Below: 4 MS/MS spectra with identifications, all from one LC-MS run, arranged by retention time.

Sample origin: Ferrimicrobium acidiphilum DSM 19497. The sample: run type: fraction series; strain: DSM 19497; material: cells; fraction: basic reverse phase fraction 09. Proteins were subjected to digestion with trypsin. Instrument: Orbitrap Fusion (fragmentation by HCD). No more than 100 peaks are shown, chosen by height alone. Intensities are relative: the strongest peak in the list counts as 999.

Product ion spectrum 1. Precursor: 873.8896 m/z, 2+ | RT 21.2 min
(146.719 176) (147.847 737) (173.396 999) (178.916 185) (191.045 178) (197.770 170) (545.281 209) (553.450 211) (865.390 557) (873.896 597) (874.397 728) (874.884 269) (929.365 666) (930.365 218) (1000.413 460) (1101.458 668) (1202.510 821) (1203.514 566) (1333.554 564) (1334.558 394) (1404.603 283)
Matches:
#1 LGTAAMTTAGM[Oxidation]STDQM[Oxidation]K (0.90)
Intensity explained: 70%
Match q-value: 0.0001
Observed mass: 1745.765 Da
Matched peaks: b6 545.281, p-NH3^2+ 865.390, p^2+ 873.896, p^2+ iso1 874.397, y8 929.365, y8 iso1 930.365, y9 1000.413, y10 1101.458, y11 1202.510, y11 iso1 1203.514, y12 1333.554, y12 iso1 1334.558, y13 1404.603

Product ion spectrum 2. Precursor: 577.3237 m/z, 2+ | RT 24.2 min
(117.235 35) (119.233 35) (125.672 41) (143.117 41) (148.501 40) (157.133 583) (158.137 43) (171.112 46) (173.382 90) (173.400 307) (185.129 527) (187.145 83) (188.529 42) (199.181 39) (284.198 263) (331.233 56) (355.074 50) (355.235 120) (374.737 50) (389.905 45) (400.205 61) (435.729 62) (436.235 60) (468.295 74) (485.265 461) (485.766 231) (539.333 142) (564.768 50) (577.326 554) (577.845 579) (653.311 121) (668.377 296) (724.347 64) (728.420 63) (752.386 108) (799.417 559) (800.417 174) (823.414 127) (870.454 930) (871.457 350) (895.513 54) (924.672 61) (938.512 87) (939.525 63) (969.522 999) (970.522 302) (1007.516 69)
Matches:
#1 AIVAMEAHLAK (0.99)
Intensity explained: 75%
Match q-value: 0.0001
Observed mass: 1152.633 Da
Matched peaks: int(VA-CO) 143.117, a2 157.133, a2 iso1 158.137, int(VA) 171.112, b2 185.129, b3 284.198, y3 331.233, b4 355.235, y8^2+ 435.729, y4 468.295, y9^2+ 485.265, y9^2+ iso1 485.766, y5 539.333, p^2+ 577.326, y6 668.377, y7 799.417, y7 iso1 800.417, b8 823.414, y8 870.454, y8 iso1 871.457, y9 969.522, y9 iso1 970.522

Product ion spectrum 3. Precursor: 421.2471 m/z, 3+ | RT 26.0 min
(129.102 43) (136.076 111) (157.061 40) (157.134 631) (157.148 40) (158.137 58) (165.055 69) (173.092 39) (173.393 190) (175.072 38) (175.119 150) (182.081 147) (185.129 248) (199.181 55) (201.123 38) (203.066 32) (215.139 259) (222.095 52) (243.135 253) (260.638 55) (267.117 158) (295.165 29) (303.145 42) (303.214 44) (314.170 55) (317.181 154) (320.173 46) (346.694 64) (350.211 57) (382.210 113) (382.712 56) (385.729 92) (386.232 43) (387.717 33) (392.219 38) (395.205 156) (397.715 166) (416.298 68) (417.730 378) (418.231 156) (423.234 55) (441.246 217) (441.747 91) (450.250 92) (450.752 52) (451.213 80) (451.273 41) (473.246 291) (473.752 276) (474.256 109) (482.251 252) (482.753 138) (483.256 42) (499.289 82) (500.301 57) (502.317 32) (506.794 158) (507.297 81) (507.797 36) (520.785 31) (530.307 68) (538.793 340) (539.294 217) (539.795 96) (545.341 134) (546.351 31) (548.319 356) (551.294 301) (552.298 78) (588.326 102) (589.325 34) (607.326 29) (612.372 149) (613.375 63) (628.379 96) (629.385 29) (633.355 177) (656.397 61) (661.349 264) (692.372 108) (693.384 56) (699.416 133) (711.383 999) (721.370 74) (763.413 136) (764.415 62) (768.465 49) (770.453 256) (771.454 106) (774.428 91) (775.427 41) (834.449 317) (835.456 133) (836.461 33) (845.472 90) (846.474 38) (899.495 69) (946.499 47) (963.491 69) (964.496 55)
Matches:
#1 KQLEIVGVGYR (0.90)
Intensity explained: 10%
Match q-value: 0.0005
Observed mass: 1260.719 Da
Matched peaks: immonium Y 136.076, y1 175.119, y2-H2O 320.173, y3 395.205, b4 499.289, y5 551.294, y5 iso1 552.298, b5 612.372, b5 iso1 613.375, b7 768.465
Looks chimeric with: ALLEAAM[Oxidation]ELKR (3+), giving b2 185.129, y2 303.214, y3 416.298, y4 545.341, y5 692.372, y6 763.413, y7 834.449, y8 963.491

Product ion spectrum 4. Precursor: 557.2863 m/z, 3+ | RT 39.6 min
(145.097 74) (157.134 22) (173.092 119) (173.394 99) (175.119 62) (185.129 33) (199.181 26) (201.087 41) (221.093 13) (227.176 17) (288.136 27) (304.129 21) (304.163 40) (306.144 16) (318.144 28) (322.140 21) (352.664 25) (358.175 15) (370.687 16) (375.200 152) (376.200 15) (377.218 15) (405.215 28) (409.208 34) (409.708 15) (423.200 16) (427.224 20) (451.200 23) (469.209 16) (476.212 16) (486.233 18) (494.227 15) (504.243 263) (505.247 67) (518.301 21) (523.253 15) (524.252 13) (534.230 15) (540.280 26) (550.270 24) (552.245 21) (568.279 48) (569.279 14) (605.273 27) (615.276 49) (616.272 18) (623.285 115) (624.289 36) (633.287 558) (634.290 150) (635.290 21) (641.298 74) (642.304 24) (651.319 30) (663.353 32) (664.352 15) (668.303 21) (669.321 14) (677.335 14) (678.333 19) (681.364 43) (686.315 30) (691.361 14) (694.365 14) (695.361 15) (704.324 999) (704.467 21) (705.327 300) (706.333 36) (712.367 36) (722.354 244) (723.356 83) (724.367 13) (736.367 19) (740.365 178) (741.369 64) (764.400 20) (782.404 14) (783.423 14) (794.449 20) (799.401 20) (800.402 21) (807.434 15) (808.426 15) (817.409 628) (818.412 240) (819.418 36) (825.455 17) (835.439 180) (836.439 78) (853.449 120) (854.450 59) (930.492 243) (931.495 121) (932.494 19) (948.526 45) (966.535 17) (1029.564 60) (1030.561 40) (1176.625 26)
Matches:
#1 ATYGTFVILAEEAER (0.99)
Intensity explained: 88%
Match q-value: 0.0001
Observed mass: 1668.837 Da
Matched peaks: a2 145.097, int(LA-CO) 157.134, b2 173.092, y1 175.119, int(LA) 185.129, int(IL-CO) 199.181, int(AE) 201.087, int(YG) 221.093, int(IL) 227.176, int(GTF-H2O) 288.136, int(TYG-H2O) 304.129, y2 304.163, int(GTF) 306.144, b3-H2O 318.144, int(TYG) 322.140, y6^2+ 352.664, y3-NH3 358.175, y3 375.200, y3 iso1 376.200, int(GTFV) 405.215, y7^2+ 409.208, y7^2+ iso1 409.708, int(YGTF) 469.209, b5-H2O 476.212, y4-H2O 486.233, b5 494.227, y4 504.243, y4 iso1 505.247, y5-H2O 615.276, b6-H2O 623.285, b6-H2O iso1 624.289, y5 633.287, y5 iso1 634.290, y5 iso2 635.290, b6 641.298, b6 iso1 642.304, y6-H2O 686.315, y6 704.324, y6 iso1 705.327, y6 iso2 706.333, a7 712.367, b7-H2O 722.354, b7-H2O iso1 723.356, b7 740.365, b7 iso1 741.369, y7-H2O 799.401, y7 817.409, y7 iso1 818.412, y7 iso2 819.418, a8 825.455, b8-H2O 835.439, b8-H2O iso1 836.439, b8 853.449, b8 iso1 854.450, y8 930.492, y8 iso1 931.495, y8 iso2 932.494, b9-H2O 948.526, b9 966.535, y9 1029.564, y9 iso1 1030.561, y10 1176.625